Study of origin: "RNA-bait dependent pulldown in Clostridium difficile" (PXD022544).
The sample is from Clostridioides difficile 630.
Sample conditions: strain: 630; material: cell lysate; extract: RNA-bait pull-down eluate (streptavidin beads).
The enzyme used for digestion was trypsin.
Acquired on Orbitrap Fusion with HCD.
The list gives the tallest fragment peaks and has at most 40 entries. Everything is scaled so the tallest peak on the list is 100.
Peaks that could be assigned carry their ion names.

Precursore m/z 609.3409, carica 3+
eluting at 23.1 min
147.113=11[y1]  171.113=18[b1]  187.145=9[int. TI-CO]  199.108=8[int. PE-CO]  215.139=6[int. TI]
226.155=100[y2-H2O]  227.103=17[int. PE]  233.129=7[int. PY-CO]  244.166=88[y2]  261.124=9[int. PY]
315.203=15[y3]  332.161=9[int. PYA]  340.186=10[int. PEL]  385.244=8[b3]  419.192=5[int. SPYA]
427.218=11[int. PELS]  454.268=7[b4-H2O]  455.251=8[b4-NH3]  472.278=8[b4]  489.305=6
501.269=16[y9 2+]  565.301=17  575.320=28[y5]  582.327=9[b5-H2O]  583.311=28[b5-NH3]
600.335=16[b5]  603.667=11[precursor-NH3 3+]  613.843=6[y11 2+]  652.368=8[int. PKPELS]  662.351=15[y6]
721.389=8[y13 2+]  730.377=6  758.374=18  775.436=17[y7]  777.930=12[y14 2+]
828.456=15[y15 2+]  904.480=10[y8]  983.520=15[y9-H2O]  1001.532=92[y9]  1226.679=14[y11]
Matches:
* [+42.0106]-KTISQPKPELSPYAPK (prob. 90%)
Mods: acetylation on the N-terminus | Molecular formula: C84H136N20O25 | Monoisotopic mass: 1824.9986 Da | Precursor error: +1.3 ppm | Bond coverage: 13 of 15 | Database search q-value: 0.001 | Source protein: Polyribonucleotide nucleotidyltransferase (pnp, Q18BI4) | Observed mass: 1825.001 Da | Stretches of unproven order: P6-K7, P12-Y13